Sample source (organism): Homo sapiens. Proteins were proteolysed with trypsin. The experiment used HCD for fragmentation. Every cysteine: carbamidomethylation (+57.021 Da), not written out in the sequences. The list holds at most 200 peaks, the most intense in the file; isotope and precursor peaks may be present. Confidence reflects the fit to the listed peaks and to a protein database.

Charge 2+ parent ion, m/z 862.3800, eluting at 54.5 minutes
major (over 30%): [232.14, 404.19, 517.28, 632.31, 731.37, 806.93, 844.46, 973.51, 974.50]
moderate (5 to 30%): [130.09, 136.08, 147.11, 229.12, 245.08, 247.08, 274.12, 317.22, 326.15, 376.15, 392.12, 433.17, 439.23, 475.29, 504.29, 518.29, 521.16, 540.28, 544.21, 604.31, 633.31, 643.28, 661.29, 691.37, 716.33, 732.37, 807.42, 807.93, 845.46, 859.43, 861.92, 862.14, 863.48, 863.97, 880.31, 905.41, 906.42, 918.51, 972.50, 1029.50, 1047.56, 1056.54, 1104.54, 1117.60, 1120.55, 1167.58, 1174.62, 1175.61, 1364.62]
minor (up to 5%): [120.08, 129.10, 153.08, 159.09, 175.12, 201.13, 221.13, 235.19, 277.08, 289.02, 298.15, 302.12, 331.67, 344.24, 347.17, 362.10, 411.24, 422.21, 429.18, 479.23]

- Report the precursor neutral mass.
  1722.745 Da. Working: subtract the proton mass 1.00728 from the m/z, then multiply by 2.

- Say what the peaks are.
  175.12: y_1, 232.14: y_2, 347.17: y_3, 404.19: y_4, 517.28: y_5, 632.31: y_6, 731.37: y_7, 844.46: y_8, 973.51: y_9, 1120.55: y_10, 1364.62: y_12, 229.12: b_2, 880.31: b_7, 1056.54: y_10-CH4SO, 201.13: a_2, 245.08: internal DE, 247.08: internal DM, 362.10: internal DMD, 392.12: internal DEM(+15.99), 521.16: internal DEM(+15.99)E, 518.29: y_5 isotope, 633.31: y_6 isotope, 732.37: y_7 isotope, 845.46: y_8 isotope

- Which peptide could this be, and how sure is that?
  LDMDEM(+15.99)ELVDLGDGR (85%)

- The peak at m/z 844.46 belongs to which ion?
  The ion y_8 accounts for m/z 844.46: the last 8 residues (LVDLGDGR), charge 1+.